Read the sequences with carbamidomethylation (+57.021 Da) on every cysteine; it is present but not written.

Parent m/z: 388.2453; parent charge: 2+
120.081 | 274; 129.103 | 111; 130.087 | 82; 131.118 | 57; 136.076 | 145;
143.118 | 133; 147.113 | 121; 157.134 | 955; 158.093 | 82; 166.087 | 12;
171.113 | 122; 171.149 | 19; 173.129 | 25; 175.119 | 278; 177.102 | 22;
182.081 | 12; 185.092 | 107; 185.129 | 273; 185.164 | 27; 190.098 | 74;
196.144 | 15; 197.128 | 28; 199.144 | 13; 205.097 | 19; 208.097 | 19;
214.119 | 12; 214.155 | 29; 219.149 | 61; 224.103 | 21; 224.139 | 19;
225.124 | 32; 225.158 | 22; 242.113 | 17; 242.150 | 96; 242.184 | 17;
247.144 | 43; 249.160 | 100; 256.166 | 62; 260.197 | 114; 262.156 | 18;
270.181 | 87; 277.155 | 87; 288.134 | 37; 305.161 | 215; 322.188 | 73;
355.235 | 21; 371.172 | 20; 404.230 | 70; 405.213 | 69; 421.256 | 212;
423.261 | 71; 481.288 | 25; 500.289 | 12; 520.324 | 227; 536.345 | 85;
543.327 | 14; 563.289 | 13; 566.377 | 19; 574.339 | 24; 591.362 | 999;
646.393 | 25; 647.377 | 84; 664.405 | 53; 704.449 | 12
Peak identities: 120.08 = F immonium, 143.12 = internal AV-CO, 157.13 = a2, 158.09 = y1-NH3, 171.11 = internal AV, 171.15 = internal VV-CO, 175.12 = y1, 185.13 = b2, 199.14 = internal VV, 219.15 = internal VF-CO, 247.14 = internal VF, 256.17 = b3, 270.18 = internal AVV, 305.16 = y2-NH3, 322.19 = y2, 355.24 = b4, 404.23 = y3-NH3, 421.26 = y3, 520.32 = y4, 574.34 = y5-NH3, 591.36 = y5, 704.45 = y6
Proposed peptide: AIAVVFR, almost certain
Chemical formula: C37H62N10O8
Calculated monoisotopic mass: 774.4752 Da
Backbone bonds with an ion: 6 of 6
Precursor neutral mass: 774.476 Da

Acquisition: Peptides were generated by digestion with trypsin. MS instrument: Q Exactive | fragmentation: HCD.